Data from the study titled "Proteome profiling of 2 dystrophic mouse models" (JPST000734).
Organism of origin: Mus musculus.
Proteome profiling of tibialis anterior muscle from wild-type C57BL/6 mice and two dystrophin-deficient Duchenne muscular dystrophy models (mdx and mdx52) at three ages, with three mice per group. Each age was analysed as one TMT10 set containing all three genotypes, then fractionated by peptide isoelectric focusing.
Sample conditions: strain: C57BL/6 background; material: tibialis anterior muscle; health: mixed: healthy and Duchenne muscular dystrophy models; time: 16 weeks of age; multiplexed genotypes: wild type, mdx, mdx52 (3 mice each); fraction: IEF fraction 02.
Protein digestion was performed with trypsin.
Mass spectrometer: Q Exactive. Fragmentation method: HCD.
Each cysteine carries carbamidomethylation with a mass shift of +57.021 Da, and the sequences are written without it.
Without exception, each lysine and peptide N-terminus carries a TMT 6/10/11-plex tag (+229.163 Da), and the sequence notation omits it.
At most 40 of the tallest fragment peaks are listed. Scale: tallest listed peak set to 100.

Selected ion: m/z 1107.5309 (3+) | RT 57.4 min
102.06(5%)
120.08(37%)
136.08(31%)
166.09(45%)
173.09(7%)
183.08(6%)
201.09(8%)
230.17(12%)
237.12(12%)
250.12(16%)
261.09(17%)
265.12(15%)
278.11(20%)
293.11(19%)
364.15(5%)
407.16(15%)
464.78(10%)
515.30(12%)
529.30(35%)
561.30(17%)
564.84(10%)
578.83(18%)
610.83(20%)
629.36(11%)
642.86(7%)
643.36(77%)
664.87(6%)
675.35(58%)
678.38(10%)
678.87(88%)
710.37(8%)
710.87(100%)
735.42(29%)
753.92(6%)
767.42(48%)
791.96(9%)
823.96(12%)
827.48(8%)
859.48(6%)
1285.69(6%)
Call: M[Oxidation]KEEEVEALLAGQEDSNGCINYEAF, 90%
Modifications: oxidation on M1
Chemical formula: C136[13C]8H224N32[15N]2O51S2
Monoisotopic mass: 3319.5630 Da
Precursor mass error: +2.4 ppm
Intensity explained: 58%
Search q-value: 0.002
Source protein: Myosin light chain 1/3, skeletal muscle isoform (Myl1, P05977)
Specificity: one end was not made by the enzyme
Peaks accounted for:
m/z 166.09: y1
m/z 237.12: y2
m/z 561.30: b5++
m/z 610.83: b6++
m/z 675.35: b7++
m/z 710.87: b8++
m/z 767.42: b9++
m/z 823.96: b10++
m/z 859.48: b11++
m/z 173.09: internal EA-CO
m/z 183.08: internal EA-H2O
m/z 201.09: internal EA
m/z 250.12: internal NY-CO
m/z 265.12: internal YE-CO
m/z 278.11: internal NY
m/z 293.11: internal YE
m/z 364.15: internal YEA
m/z 407.16: internal NYE
m/z 102.06: E immonium
m/z 120.08: F immonium
m/z 136.08: Y immonium
m/z 230.17: intact tag